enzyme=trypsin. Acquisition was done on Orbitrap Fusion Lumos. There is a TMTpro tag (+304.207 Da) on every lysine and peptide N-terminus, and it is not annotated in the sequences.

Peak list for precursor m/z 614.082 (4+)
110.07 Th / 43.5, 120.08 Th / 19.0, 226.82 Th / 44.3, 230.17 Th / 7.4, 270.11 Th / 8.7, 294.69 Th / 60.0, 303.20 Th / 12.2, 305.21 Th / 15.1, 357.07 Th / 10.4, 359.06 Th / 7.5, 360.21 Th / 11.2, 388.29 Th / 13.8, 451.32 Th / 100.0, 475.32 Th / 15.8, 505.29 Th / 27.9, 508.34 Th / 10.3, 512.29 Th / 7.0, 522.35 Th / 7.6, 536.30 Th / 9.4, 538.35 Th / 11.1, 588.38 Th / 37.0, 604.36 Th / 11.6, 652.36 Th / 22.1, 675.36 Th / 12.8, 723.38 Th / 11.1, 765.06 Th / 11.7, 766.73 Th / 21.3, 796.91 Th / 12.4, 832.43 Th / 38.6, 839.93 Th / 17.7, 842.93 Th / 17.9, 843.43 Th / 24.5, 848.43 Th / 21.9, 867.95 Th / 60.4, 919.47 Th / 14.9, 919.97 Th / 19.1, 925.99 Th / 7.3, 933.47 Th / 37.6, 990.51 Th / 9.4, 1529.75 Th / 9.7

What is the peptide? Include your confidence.
  GLEEDAEGLRAFAAMHK, probability 0.99

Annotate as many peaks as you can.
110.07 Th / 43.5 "imm. H", 120.08 Th / 19.0 "imm. F", 226.82 Th / 44.3 "?", 230.17 Th / 7.4 "?", 270.11 Th / 8.7 "?", 294.69 Th / 60.0 "y2^2+", 303.20 Th / 12.2 "?", 305.21 Th / 15.1 "cleaved tag", 357.07 Th / 10.4 "?", 359.06 Th / 7.5 "?", 360.21 Th / 11.2 "y3^2+", 388.29 Th / 13.8 "?", 451.32 Th / 100.0 "y1", 475.32 Th / 15.8 "b2", 505.29 Th / 27.9 "?", 508.34 Th / 10.3 "?", 512.29 Th / 7.0 "y11^3+", 522.35 Th / 7.6 "?", 536.30 Th / 9.4 "?", 538.35 Th / 11.1 "?", 588.38 Th / 37.0 "y2", 604.36 Th / 11.6 "b3", 652.36 Th / 22.1 "?", 675.36 Th / 12.8 "?", 723.38 Th / 11.1 "b11^2+", 765.06 Th / 11.7 "?", 766.73 Th / 21.3 "?", 796.91 Th / 12.4 "b12^2+", 832.43 Th / 38.6 "b13^2+", 839.93 Th / 17.7 "?", 842.93 Th / 17.9 "?", 843.43 Th / 24.5 "?", 848.43 Th / 21.9 "b5", 867.95 Th / 60.4 "b14^2+", 919.47 Th / 14.9 "b6", 919.97 Th / 19.1 "?", 925.99 Th / 7.3 "?", 933.47 Th / 37.6 "b15^2+", 990.51 Th / 9.4 "?", 1529.75 Th / 9.7 "?"

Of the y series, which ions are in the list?
y1, y2, y3 and y11.

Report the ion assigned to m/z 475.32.
Peak at m/z 475.32, assigned b2: the first 2 residues (GL), charge 1+.

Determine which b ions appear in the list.
b2, b3, b5, b6, b11, b12, b13, b14 and b15.

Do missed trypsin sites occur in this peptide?
Total missed: 1 (after R10).